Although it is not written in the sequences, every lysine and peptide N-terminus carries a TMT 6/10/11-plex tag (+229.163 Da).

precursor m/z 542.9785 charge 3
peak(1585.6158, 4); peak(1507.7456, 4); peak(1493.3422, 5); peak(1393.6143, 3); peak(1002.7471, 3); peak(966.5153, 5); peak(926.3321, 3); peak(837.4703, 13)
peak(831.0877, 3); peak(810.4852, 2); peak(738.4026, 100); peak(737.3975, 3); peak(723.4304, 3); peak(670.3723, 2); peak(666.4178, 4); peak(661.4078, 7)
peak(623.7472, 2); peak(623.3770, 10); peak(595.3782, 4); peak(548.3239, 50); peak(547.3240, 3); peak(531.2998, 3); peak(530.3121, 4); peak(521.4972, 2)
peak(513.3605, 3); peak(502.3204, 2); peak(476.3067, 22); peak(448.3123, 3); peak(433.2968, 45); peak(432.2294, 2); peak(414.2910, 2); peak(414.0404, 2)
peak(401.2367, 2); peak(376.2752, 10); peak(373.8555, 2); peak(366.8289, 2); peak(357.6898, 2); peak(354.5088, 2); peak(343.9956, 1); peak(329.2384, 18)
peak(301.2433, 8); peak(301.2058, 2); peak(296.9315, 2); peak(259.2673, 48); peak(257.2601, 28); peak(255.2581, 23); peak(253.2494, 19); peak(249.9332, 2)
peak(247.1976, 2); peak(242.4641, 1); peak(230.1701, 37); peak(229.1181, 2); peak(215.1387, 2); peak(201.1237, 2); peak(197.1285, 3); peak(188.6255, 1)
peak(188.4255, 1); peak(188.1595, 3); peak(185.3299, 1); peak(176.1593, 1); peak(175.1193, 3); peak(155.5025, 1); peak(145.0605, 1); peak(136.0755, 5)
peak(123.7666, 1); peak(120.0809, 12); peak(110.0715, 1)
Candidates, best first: {"VFFDVEIDGK": "near certain, 99%"}
Modifications: only the fixed ones | Elemental formula: C71[13C]8H121N13[15N]2O21 | Monoisotopic mass: 1625.9071 Da | Intensity explained: 62% | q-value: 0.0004 | Source protein: Peptidyl-prolyl cis-trans isomerase (KIW84_054515, A0A9D4WVJ0) | Position in protein: 60-69
Fragment annotation:
b4	738.4026
y3	548.3239
y2	433.2968
intact tag	230.1701
b2	476.3067
b1	329.2384
b5	837.4703
F immonium	120.0809
b3	623.3770
y1	376.2752
a1	301.2433
y4	661.4078
b6	966.5153
y3-18	530.3121
a3	595.3782
a2	448.3123
y3-17	531.2998
int VE	229.1181
int VE-28	201.1237

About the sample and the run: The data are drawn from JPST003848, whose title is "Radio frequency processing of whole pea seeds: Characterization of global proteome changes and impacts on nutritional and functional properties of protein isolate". The material is from Lathyrus oleraceus subsp. oleraceus. Conditions of this sample: material: seed protein isolate. Protease used: trypsin. Spectra from Q Exactive.